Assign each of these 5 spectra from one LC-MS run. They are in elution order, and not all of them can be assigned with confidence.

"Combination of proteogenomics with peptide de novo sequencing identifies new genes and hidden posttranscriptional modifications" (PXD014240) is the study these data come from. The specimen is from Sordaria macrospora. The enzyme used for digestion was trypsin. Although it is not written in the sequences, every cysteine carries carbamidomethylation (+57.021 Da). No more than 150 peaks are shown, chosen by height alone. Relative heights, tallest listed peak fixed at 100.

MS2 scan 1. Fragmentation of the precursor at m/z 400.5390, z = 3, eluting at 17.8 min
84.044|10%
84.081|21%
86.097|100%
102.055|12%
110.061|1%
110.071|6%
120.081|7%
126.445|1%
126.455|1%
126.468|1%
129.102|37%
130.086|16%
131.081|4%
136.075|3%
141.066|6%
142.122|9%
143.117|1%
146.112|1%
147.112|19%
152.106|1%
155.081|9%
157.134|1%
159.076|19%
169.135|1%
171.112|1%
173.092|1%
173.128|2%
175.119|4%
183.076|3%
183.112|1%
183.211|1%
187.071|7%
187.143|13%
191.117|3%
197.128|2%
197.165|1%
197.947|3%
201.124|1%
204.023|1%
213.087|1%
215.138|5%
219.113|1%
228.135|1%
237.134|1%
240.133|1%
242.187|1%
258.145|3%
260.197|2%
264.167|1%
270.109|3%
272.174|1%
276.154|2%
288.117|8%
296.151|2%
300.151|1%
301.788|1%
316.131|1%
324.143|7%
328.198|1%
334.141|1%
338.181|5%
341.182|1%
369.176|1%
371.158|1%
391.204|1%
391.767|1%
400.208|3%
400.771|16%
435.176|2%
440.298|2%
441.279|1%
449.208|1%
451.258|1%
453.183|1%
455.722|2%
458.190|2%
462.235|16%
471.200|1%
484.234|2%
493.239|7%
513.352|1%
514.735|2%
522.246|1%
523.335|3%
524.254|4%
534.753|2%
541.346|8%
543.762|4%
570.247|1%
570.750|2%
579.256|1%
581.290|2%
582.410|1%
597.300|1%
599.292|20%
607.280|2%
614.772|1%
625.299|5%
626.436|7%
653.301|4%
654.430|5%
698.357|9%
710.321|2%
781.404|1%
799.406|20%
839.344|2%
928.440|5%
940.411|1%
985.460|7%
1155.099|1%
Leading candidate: ITGETVHWEK
Confidence: confident
Also possible: -
Mods: none
Chemical formula: C54H82N14O17
Assigned peaks:
84.044	imm(E-H2O)
84.081	imm(K-NH3)
86.097	imm(L/I)
102.055	imm(E)
110.071	imm(H)
129.102	y1-H2O
130.086	y1-NH3
131.081	int TG-CO
141.066	int TG-H2O
147.112	y1
159.076	int TG
173.128	int TV-CO
183.112	int TV-H2O
187.071	int GE
187.143	a2
197.128	b2-H2O
201.124	int TV
215.138	b2
237.134	int VH
258.145	y2-H2O
270.109	int TGE-H2O
276.154	y2
288.117	int TGE
296.151	int HW-CO
300.151	y4++
316.131	int WE
324.143	int HW
338.181	int TVH
391.204	y6-H2O++
435.176	int HWE-H2O
453.183	int HWE
455.722	y7-H2O++
462.235	y3
484.234	b5-H2O
493.239	y8++
534.753	y9-H2O++
543.762	y9++
599.292	y4
698.357	y5
781.404	y6-H2O
799.406	y6
928.440	y7
985.460	y8

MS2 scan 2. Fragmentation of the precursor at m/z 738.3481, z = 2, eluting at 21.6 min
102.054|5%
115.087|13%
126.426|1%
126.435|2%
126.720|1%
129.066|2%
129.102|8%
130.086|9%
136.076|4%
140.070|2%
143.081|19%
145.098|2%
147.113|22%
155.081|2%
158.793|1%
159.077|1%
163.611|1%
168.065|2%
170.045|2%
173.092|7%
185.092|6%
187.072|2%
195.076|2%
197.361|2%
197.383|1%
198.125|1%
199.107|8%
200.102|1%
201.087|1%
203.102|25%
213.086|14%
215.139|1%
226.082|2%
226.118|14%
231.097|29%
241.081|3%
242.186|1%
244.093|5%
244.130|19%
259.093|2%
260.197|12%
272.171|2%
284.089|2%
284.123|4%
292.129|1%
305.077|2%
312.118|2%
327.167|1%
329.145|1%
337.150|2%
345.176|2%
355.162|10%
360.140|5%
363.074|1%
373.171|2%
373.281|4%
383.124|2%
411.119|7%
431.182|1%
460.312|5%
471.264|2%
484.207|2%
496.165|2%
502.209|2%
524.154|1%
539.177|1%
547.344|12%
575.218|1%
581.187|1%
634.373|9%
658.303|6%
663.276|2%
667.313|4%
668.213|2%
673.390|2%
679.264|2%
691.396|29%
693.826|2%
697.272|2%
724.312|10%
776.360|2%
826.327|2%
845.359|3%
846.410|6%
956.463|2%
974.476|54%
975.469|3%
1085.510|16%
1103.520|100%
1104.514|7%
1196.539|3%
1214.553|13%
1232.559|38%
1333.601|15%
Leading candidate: AATEEN(-nh3)GEGSSSLIK
Confidence: likely
Also possible: -
Assigned peaks:
102.054	imm(E)
115.087	a2
129.102	y1-H2O
130.086	y1-NH3
143.081	b2
145.098	int AT-CO
147.113	y1
155.081	int AT-H2O
159.077	int GE-CO
173.092	int AT
187.072	int GE
203.102	int TE-CO
213.086	int TE-H2O
226.082	int GEG-H2O
226.118	b3-H2O
231.097	int TE
241.081	int EE-H2O
242.186	y2-H2O
244.093	int GEG
244.130	b3
259.093	int EE
260.197	y2
284.089	int EN(-nh3)G
345.176	a4
355.162	b4-H2O
360.140	int TEE
373.171	b4
373.281	y3
460.312	y4
484.207	b5-H2O
502.209	b5
547.344	y5
634.373	y6
658.303	y13-H2O++
667.313	y13++
673.390	y7-H2O
691.396	y7
693.826	y14-H2O++
956.463	y10-H2O
974.476	y10
1085.510	y11-H2O
1103.520	y11
1214.553	y12-H2O
1232.559	y12
1333.601	y13

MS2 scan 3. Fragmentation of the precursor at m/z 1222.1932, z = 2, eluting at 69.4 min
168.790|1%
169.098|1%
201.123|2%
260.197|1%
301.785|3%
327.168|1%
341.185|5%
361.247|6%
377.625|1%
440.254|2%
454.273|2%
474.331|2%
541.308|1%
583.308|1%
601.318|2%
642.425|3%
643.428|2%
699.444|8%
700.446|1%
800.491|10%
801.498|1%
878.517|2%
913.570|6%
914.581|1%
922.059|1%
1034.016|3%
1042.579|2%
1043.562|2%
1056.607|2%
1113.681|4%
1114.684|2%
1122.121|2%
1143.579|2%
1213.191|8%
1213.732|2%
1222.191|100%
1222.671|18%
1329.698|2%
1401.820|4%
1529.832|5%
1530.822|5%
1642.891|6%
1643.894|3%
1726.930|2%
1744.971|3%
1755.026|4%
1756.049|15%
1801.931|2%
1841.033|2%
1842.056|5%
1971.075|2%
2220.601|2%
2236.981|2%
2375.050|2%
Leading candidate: SLSALESPKETSVSIITGPAITLK isolated at M+1
Confidence: confident
Also possible: -
Mods: none
Chemical formula: C108H188N26O37
Assigned peaks:
169.098	int PA
201.123	b2
260.197	y2
327.168	int TGPA
341.185	b4-H2O
361.247	y3
454.273	b5-H2O
474.331	y4
583.308	b6-H2O
601.318	b6
642.425	y6
643.428	y6 M+1
699.444	y7
700.446	y7 M+1
800.491	y8
801.498	y8 M+1
913.570	y9
914.581	y9 M+1
1042.579	y20++
1113.681	y11
1114.684	y11 M+1
1143.579	b11
1213.191	p-NH3++
1329.698	b13
1529.832	b15
1530.822	b15 M+1
1642.891	b16
1643.894	b16 M+1
1726.930	b17-NH3
1755.026	y17
1842.056	y18
1971.075	y19

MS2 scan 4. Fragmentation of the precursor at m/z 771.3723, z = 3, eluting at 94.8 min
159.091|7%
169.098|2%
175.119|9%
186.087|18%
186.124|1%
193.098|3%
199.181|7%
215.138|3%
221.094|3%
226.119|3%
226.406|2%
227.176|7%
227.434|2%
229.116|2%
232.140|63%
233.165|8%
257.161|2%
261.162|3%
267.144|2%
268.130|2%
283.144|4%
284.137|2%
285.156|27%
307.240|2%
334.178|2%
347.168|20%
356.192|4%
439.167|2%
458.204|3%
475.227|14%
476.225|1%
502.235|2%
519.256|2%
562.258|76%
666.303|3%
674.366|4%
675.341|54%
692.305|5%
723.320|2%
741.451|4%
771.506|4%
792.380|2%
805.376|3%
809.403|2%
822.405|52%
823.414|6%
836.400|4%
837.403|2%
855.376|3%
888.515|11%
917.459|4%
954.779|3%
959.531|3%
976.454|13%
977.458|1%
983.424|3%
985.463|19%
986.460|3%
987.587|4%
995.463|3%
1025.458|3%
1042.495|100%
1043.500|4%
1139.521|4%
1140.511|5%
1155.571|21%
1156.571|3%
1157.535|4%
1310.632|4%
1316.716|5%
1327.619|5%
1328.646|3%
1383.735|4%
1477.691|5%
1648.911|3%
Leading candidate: NAVAYM(ox)GLGTYLGYFISQN(deam)GR
Confidence: confident
Also possible: -
Mods: oxidation on M6 and deamidation on N19
Chemical formula: C104H154N26O32S
Assigned peaks:
175.119	y1
186.087	b2
193.098	int GY-CO
221.094	int GY
232.140	y2
233.165	int FI-CO
257.161	a3
261.162	int FI
267.144	b3-H2O
268.130	b3-NH3
285.156	b3
334.178	int VAY
347.168	y3
356.192	b4
439.167	int AYM(ox)G
458.204	y4-NH3
475.227	y4
476.225	y4 M+1
502.235	b5-NH3
519.256	b5
562.258	y5
675.341	y6
723.320	b7
805.376	y7-NH3
822.405	y7
823.414	y7 M+1
836.400	b8
837.403	b8 M+1
976.454	b10-H2O
977.458	b10-H2O M+1
985.463	y8
986.460	y8 M+1
1025.458	y9-NH3
1042.495	y9
1043.500	y9 M+1
1139.521	b11-H2O
1140.511	b11-NH3
1155.571	y10
1156.571	y10 M+1
1157.535	b11
1327.619	b13

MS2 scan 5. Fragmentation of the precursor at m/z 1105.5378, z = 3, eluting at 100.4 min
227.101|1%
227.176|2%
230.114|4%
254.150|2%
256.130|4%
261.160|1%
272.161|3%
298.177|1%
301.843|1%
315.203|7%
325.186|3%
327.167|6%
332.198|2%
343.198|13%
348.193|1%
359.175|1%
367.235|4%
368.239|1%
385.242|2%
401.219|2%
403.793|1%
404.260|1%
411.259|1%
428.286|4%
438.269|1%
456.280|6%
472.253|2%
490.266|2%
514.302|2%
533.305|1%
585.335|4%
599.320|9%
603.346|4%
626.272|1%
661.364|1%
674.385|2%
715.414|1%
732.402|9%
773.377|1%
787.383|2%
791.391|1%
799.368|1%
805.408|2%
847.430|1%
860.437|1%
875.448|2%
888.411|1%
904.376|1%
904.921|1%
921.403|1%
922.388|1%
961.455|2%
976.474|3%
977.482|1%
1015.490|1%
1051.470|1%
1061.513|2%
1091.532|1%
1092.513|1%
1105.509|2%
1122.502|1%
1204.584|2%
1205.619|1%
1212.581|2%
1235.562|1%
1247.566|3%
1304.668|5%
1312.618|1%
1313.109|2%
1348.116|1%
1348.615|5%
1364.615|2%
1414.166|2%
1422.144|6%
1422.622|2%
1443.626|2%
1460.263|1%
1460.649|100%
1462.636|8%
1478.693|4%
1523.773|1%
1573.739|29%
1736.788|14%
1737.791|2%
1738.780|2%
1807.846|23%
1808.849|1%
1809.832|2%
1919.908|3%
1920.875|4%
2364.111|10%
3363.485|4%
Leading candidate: ASAILFAM(ox)EGADSLIAYLPEEEEDAQETKR isolated at M+1
Confidence: confident
Also possible: -
Mods: oxidation on M8
Chemical formula: C143H225N35O53S
Assigned peaks:
227.101	int PE
227.176	int IL
230.114	b3
254.150	int SAI-H2O
261.160	int LF
272.161	int SAI
315.203	a4
325.186	b4-H2O
332.198	int LFA
343.198	b4
348.193	int IAY
385.242	int SAIL
404.260	y3
428.286	a5
438.269	b5-H2O
456.280	b5
533.305	y4
585.335	b6-H2O
603.346	b6
661.364	y5
674.385	b7
732.402	y6
787.383	y13++
847.430	y7
976.474	y8
977.482	y8 M+1
1443.626	y12-NH3
1460.649	y12
1573.739	y13
1736.788	y14
1737.791	y14 M+1
1738.780	y14 M+2
1807.846	y15
1808.849	y15 M+1
2364.111	y21